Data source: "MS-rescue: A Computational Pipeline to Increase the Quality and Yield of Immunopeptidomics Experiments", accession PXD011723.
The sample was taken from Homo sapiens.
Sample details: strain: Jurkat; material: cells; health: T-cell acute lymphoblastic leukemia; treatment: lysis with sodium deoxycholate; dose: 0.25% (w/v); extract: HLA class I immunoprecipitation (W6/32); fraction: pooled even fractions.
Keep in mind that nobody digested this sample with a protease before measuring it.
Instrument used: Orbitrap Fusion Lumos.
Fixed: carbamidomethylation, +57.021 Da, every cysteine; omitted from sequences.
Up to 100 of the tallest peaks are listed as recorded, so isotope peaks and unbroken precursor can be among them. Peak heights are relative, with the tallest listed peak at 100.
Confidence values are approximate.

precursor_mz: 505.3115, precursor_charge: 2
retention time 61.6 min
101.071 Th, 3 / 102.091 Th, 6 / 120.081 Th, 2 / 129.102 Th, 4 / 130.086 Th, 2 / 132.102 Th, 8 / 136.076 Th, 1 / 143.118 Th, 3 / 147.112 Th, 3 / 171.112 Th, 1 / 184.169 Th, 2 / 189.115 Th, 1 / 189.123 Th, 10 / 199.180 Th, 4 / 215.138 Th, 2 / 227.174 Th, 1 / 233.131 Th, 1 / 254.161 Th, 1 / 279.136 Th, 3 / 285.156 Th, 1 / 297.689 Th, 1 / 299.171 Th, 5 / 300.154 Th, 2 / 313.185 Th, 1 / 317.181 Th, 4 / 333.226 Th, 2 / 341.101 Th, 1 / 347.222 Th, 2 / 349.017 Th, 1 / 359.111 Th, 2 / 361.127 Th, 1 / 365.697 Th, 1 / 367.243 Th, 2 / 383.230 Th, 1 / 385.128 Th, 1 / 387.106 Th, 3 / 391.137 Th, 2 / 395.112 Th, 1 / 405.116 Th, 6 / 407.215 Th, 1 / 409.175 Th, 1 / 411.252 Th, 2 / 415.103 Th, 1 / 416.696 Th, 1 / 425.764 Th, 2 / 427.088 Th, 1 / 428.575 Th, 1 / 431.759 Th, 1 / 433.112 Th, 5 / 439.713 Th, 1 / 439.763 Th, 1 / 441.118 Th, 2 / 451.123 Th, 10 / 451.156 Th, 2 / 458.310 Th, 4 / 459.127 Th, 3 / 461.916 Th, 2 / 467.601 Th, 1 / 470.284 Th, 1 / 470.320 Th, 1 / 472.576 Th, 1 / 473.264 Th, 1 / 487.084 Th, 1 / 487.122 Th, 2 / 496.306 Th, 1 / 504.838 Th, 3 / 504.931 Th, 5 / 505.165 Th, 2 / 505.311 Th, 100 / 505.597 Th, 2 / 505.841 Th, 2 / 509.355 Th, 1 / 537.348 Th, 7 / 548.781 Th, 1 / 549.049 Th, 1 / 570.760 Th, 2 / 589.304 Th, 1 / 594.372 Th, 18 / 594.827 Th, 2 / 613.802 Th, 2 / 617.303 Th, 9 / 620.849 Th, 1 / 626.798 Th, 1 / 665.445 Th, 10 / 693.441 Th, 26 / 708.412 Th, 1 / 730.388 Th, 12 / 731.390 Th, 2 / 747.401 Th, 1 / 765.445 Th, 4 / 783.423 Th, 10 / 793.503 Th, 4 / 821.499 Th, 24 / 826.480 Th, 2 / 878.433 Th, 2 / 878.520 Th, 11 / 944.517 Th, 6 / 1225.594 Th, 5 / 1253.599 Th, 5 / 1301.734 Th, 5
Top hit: RPIGIGVQGL
Certainty: 99%
Modifications: none; Elemental formula: C45H80N14O12; Intensity explained: 56%; Cleavages seen: 7 of 9; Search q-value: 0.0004; Protein's organism: Homo sapiens; Observed mass: 1008.608 Da; Stretches of unproven order: R1-P2, G4-I5
Ion assignments: 505.311 (parent^2), 693.441 (b7), 821.499 (b8), 594.372 (b6), 878.520 (b9), 189.123 (y2), 665.445 (a7), 132.102 (y1), 537.348 (b5), 299.171 (y3-H2O), 793.503 (a8), 317.181 (y3), 101.071 (immonium Q), 300.154 (y3-NH3), 347.222 (b7^2), 367.243 (b3), 411.252 (b8^2), 285.156 (internal GVQ), 509.355 (a5), 439.763 (b9^2), 254.161 (b2), 496.306 (parent-H2O^2), 297.689 (b6^2), 171.112 (y2-H2O)